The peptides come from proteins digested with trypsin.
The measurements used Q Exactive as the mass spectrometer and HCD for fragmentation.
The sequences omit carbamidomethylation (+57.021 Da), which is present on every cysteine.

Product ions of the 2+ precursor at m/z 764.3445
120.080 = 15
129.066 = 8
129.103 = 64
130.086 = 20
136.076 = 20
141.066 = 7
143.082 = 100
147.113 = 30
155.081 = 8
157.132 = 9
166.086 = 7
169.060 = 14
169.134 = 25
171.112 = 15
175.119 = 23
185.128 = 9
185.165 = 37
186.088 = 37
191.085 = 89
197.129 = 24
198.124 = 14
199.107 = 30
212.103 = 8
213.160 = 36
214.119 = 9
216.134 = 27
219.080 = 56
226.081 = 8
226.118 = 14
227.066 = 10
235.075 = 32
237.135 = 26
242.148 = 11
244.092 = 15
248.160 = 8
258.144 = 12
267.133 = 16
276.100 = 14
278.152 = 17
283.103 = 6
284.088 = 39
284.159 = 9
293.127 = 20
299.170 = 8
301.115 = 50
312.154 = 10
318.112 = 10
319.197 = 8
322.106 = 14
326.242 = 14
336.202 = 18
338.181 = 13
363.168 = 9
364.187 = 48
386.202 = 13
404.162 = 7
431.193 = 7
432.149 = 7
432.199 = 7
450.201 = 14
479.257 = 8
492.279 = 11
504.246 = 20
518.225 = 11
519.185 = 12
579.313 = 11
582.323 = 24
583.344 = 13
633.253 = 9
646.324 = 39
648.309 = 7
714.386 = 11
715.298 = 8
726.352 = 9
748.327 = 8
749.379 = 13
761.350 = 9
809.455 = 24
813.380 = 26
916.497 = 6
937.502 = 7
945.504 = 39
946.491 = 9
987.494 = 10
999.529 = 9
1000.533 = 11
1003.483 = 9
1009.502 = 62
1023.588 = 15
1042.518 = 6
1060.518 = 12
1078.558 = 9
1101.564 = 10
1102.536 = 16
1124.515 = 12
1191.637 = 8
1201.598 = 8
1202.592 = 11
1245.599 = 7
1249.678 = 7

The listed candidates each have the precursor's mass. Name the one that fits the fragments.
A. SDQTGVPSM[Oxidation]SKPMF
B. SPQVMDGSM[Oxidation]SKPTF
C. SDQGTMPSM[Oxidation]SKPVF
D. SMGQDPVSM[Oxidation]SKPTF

Final answer: D, SMGQDPVSM[Oxidation]SKPTF. Count of matched b and y ions: 1 for A, 8 for B, 1 for C and 14 for D.

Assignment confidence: 0.99
Assignments: {"120.080": "immonium F", "166.086": "y1", "191.085": "a2", "219.080": "b2", "267.133": "y2", "276.100": "b3", "284.159": "int PVS", "301.115": "int GQD", "312.154": "int DPV", "322.106": "int SM[Oxidation]S", "363.168": "int M[Oxidation]SK", "364.187": "y3", "404.162": "b4", "431.193": "int PVSM[Oxidation]", "450.201": "int SM[Oxidation]SK", "492.279": "y4", "518.225": "int PVSM[Oxidation]S", "519.185": "b5", "579.313": "y5", "646.324": "int PVSM[Oxidation]SK", "715.298": "b7", "726.352": "y6", "749.379": "y7-CH4SO", "813.380": "y7", "945.504": "y9-CH4SO", "1009.502": "y9", "1124.515": "y10"}